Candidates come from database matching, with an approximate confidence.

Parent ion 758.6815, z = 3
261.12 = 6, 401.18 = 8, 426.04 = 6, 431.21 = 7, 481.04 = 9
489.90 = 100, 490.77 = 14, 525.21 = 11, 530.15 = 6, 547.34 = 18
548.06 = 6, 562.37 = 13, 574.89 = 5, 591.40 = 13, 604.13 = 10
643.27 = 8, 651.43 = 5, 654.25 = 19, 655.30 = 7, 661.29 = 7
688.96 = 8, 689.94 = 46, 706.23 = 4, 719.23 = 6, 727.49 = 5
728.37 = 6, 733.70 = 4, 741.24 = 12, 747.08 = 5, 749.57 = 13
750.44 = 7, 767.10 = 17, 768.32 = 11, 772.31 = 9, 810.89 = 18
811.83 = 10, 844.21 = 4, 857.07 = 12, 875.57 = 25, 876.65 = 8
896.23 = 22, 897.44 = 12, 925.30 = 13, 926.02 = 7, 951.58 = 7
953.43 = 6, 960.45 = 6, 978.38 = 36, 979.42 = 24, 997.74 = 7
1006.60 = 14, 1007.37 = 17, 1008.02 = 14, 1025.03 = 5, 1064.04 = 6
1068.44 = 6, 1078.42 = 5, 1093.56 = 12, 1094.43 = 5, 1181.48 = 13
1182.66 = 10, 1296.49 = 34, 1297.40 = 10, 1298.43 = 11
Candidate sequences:
* DFYVELEGDLDPDGFMGLNK, very strong, 99%
Mass error: +1.3 ppm
Residues the ladder does not order: D1-F2, L6-E7, P12-F15, G17-L18, N19-K20
Assigned peaks:
261.12 = 6 y2, 401.18 = 8 n/a, 426.04 = 6 b3, 431.21 = 7 y4, 481.04 = 9 n/a
489.90 = 100 y9++, 490.77 = 14 n/a, 525.21 = 11 b4, 530.15 = 6 n/a, 547.34 = 18 y10++
548.06 = 6 n/a, 562.37 = 13 y5, 574.89 = 5 n/a, 591.40 = 13 b10++, 604.13 = 10 y11++
643.27 = 8 n/a, 651.43 = 5 n/a, 654.25 = 19 b5, 655.30 = 7 b5 iso1, 661.29 = 7 y12++
688.96 = 8 n/a, 689.94 = 46 y13++, 706.23 = 4 n/a, 719.23 = 6 n/a, 727.49 = 5 n/a
728.37 = 6 n/a, 733.70 = 4 n/a, 741.24 = 12 n/a, 747.08 = 5 n/a, 749.57 = 13 n/a
750.44 = 7 n/a, 767.10 = 17 n/a, 768.32 = 11 n/a, 772.31 = 9 n/a, 810.89 = 18 y15++
811.83 = 10 n/a, 844.21 = 4 n/a, 857.07 = 12 b15++, 875.57 = 25 y16++, 876.65 = 8 n/a
896.23 = 22 b7, 897.44 = 12 n/a, 925.30 = 13 y17++ or a8, 926.02 = 7 n/a, 951.58 = 7 n/a
953.43 = 6 b8, 960.45 = 6 y9-H2O, 978.38 = 36 y9, 979.42 = 24 y9 iso1, 997.74 = 7 n/a
1006.60 = 14 y18++, 1007.37 = 17 b18++, 1008.02 = 14 n/a, 1025.03 = 5 n/a, 1064.04 = 6 n/a
1068.44 = 6 b9, 1078.42 = 5 n/a, 1093.56 = 12 y10, 1094.43 = 5 y10 iso1, 1181.48 = 13 b10
1182.66 = 10 b10 iso1, 1296.49 = 34 b11, 1297.40 = 10 b11 iso1, 1298.43 = 11 n/a

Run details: Taxonomy: Eubacterium limosum. Sample conditions: strain: ATCC 8486; genome: CP019962.1; material: cells; treatment: gamma-butyrobetaine as growth substrate; dose: 50 mM; medium: defined anaerobic low salt medium. Peptides were produced with trypsin as the protease. The instrument in this experiment was Orbitrap Fusion. Fragments were measured at unit resolution, so match them within 0.5 m/z.